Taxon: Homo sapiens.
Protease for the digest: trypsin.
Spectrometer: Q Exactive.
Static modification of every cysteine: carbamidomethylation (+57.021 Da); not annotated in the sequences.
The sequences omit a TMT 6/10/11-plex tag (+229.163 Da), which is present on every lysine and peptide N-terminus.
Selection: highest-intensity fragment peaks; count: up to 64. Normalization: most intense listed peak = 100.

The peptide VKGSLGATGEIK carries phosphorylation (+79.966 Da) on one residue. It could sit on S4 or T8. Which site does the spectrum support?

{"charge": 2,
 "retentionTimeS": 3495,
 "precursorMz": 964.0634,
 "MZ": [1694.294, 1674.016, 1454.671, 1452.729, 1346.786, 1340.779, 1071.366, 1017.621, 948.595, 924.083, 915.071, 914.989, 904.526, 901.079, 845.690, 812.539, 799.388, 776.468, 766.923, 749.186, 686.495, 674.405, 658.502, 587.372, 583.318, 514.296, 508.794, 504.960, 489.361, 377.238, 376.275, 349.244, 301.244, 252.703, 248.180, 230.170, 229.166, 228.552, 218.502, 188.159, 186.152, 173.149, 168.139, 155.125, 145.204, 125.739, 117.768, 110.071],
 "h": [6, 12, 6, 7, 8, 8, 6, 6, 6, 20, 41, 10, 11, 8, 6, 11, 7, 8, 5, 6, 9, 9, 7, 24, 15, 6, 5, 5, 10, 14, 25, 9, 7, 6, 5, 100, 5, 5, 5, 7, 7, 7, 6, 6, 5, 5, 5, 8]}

Localization to S4 is in line with y5 at 776.468, y7 at 904.526 and y8 at 1017.621; localization to T8 is not. The peptide is VKGS[+79.9663]LGATGEIK; the site is S4.

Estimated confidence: 99%
Fragment matches: 230.170 = intact tag, 301.244 = a1, 376.275 = y1, 489.361 = y2, 658.502 = a2, 686.495 = b2, 776.468 = y5, 812.539 = b4-98, 904.526 = y7, 915.071 = parent-98^2, 1017.621 = y8, 1340.779 = b10-98